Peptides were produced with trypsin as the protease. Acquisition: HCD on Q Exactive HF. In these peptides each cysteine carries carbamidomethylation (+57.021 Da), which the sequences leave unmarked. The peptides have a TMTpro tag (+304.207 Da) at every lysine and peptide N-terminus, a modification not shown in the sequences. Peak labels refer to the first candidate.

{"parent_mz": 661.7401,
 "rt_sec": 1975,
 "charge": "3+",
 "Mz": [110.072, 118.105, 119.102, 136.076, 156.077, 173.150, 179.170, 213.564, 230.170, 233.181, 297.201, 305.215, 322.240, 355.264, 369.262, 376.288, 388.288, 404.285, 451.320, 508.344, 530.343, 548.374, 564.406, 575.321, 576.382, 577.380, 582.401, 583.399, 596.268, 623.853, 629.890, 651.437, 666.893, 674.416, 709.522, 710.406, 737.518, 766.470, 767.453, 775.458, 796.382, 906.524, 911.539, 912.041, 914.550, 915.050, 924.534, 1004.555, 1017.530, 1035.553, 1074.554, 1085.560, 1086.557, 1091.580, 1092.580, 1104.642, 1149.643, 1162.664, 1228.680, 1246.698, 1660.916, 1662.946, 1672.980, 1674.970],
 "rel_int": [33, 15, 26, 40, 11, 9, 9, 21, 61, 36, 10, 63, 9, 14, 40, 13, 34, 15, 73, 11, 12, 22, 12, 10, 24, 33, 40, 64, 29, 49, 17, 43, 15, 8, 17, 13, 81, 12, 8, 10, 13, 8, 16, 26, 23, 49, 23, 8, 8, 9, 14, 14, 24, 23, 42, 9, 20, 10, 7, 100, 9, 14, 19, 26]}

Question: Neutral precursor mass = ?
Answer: 1982.198 Da, calculated as (m/z − 1.00728) × 3.

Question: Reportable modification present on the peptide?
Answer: The answer is no.

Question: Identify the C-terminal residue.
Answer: K, that is, lysine.

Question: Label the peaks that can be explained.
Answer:
y1 451.320
y2 564.406
y3 651.437
y4 766.470
y6 924.534
y8 1149.643
y8²⁺ 575.321
y9 1246.698
y9²⁺ 623.853
b1 737.518
b1²⁺ 369.262
b4²⁺ 530.343
b7²⁺ 666.893
b8²⁺ 710.406
y6-H2O 906.524
y9-H2O 1228.680
a1 709.522
int. PPQGTD 596.268
whole tag 305.215

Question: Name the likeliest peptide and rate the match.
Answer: KPPQGTDSIK [99%]

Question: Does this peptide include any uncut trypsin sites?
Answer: It has none.

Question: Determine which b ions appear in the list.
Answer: b1, b4, b7 and b8.

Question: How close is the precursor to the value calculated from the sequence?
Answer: A theoretical m/z of 661.7400 puts the error at +0.1 ppm.